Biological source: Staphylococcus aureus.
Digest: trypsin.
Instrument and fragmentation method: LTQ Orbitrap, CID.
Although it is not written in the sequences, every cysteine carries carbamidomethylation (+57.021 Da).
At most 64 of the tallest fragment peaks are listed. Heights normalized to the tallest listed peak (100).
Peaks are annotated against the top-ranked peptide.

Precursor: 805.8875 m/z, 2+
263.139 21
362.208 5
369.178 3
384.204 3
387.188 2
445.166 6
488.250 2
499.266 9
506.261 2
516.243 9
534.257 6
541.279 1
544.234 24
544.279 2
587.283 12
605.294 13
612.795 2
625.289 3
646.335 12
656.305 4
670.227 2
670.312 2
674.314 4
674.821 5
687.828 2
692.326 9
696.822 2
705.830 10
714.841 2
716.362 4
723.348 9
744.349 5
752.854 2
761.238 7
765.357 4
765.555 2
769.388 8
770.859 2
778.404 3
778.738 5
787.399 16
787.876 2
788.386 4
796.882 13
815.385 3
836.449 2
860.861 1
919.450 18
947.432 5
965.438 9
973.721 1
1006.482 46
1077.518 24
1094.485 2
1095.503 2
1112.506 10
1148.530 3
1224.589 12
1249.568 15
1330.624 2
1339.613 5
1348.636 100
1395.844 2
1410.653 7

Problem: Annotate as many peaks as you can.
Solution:
263.139  y(2) +PF
362.208  y(3) +V
499.266  y(4) +H
646.335  y(5) +F
919.450  y(7) +LC
1006.482  y(8) +S
1077.518  y(9) +A
1224.589  y(10) +F
612.795  y(10) 2+
1339.613  y(11) +D
670.312  y(11) 2+
1410.653  y(12) +A
705.830  y(12) 2+
387.188  b(4)
534.257  b(5) +F
605.294  b(6) +A
692.326  b(7) +S
965.438  b(9) +LC
1112.506  b(10) +F
1249.568  b(11) +H
625.289  b(11) 2+
1348.636  b(12) +V
674.821  b(12) 2+
723.348  b(13) 2+ +P
696.822  y(12)-H2O 2+
369.178  b(4)-H2O
516.243  b(5)-H2O
587.283  b(6)-H2O
674.314  b(7)-H2O
787.399  b(8)-H2O
947.432  b(9)-H2O
1330.624  b(12)-H2O
506.261  a(5)
796.882  precursor-H2O 2+
384.204  int(FHV)
445.166  int(CFH)
544.234  int(CFHV)

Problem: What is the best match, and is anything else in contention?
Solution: SLADFASLCFHVPF
Reliability: confident
Lower-ranked matches: -

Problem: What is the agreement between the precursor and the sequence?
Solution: Theoretical m/z 805.8872; mass error +0.3 ppm.

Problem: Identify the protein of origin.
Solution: Hydroxymethylglutaryl-CoA synthase (mvaS, A0A380DX60), residues 223 to 236; number of other genes with the same peptide: 1.

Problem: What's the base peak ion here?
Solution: The peak at m/z 1348.636 belongs to b(12), i.e. the first 12 residues (SLADFASLCFHV), charge 1+.

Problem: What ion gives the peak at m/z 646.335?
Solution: Ion y(5) is the peak at m/z 646.335: the last 5 residues (FHVPF), charge 1+.